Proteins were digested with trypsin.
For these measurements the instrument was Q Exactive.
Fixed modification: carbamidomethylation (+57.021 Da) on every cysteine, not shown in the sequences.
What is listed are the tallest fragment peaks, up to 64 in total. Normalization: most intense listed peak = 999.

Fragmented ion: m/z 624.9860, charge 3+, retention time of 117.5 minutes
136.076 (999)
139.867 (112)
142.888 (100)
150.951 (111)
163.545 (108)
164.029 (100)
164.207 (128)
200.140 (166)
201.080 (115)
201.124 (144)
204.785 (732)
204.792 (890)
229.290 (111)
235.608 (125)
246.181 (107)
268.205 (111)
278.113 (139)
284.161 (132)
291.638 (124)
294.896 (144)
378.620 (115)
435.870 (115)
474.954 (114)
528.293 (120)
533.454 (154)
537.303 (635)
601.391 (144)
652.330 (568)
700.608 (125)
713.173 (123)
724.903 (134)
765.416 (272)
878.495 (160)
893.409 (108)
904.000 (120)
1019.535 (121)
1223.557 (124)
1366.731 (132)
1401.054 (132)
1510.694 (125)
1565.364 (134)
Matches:
1. TSIVDMAYNLIDSGFVK (0.90)
Formula: C84H133N19O27S; Precursor error: +1.2 ppm; Cleavages seen: 5 of 16; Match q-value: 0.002; Neutral mass: 1871.936 Da; Residues the ladder does not order: T1-N9, S13-F15, V16-K17
Explained peaks:
- 246.181: y(2)
- 537.303: y(5)
- 652.330: y(6)
- 765.416: y(7)
- 878.495: y(8)
- 284.161: b(3)-H2O
- 136.076: imm. Y